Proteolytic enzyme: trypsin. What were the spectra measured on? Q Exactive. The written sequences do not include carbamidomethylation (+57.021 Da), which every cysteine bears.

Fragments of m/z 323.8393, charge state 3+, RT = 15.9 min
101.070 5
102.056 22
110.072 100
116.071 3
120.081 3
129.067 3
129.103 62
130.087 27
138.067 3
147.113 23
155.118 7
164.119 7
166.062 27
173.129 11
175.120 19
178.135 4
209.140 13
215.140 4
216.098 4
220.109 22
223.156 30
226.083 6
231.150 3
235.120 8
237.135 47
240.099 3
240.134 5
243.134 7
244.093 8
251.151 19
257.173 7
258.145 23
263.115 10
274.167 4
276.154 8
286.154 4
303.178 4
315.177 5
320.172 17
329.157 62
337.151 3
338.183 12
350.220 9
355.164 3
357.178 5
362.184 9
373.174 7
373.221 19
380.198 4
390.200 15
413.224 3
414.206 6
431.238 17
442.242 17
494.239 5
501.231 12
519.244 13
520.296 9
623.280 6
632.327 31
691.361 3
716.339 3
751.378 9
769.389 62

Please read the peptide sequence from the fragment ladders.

The precursor's neutral mass is 968.496 Da, given m/z 323.8393 and charge 3+.

y fragments, read from the C-terminus, starting with one water and one proton (19.018):
y1 147.113: +128.095 = K
y2 276.154: +129.041 = E
y3 390.200: +114.046 = N
y4 519.244: +129.044 = E
y5 632.327: +113.083 = L/I
y6 769.389: +137.062 = H
MH+ - last y ion: 200.11 = a gap consistent with L/I + S, or T + V

Result: <gap 200.11>HLENEK, incomplete where a mass is shown. Mass does not tell L from I, so L stands for either.

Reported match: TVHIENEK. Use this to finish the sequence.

Gap 200.11 -> TV (200.116)
Total: 968.493 Da calculated, 968.496 Da from the precursor.

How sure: almost certain
Ion assignments:
mz,ion
147.113,y1 +K
276.154,y2 +E
390.200,y3 +N
519.244,y4 +E
632.327,y5 +I
769.389,y6 +H
338.183,b3 +TVH
129.103,y1-H2O
130.087,y1-NH3
258.145,y2-H2O
373.174,y3-NH3
501.231,y4-H2O
751.378,y6-H2O
320.172,b3-H2O
173.129,a2
350.220,int(VHI)
357.178,int(IEN)
494.239,int(HIEN)
102.056,imm. E
110.072,imm. H